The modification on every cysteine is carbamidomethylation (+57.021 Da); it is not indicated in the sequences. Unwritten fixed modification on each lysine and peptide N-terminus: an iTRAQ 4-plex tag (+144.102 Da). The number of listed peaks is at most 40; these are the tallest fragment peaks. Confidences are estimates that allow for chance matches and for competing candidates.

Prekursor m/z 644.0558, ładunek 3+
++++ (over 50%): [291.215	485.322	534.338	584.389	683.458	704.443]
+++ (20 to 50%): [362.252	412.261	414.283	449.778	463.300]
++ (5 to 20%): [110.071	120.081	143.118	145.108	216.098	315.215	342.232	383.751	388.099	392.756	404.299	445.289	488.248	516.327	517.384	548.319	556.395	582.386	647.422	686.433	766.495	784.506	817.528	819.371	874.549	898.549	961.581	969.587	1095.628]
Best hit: GLVAVVTGGASGLGLATAK
Confidence: 0.99
Modified residues: only the fixed ones
Molecular formula: C80[13C]6H152N22[15N]2O25
Monoisotopic mass: 1929.1502 Da
Precursor error: -2.4 ppm
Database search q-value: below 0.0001
From protein: 3-hydroxyacyl-CoA dehydrogenase type-2 (Hsd17b10, A2AFQ2)
Protein positions: 10-28
Organism: Mus musculus
Order not shown by the fragments: G1-L2
Peak labels: 584.39 -> b5, 485.32 -> b4, 291.22 -> y1, 704.44 -> y6, 534.34 -> y4, 683.46 -> b6, 463.30 -> y3, 362.25 -> y2, 414.28 -> b3, 898.55 -> b9, 647.42 -> y5, 216.10 -> int TGG, 874.55 -> y8, 784.51 -> b7, 1095.63 -> b12-H2O, 516.33 -> y4-H2O, 145.11 -> whole tag, 961.58 -> y9, 969.59 -> b10, 315.22 -> b2, 766.50 -> b7-H2O, 445.29 -> y3-H2O, 686.43 -> y6-H2O, 817.53 -> y7, 556.40 -> a5

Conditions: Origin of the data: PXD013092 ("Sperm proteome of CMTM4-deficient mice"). Species of origin: Mus musculus. Sample details: material: sperm; itraq mix: Cmtm4 knockout and wild type. Enzymatic digestion was performed using trypsin. MS/MS acquired on Q Exactive.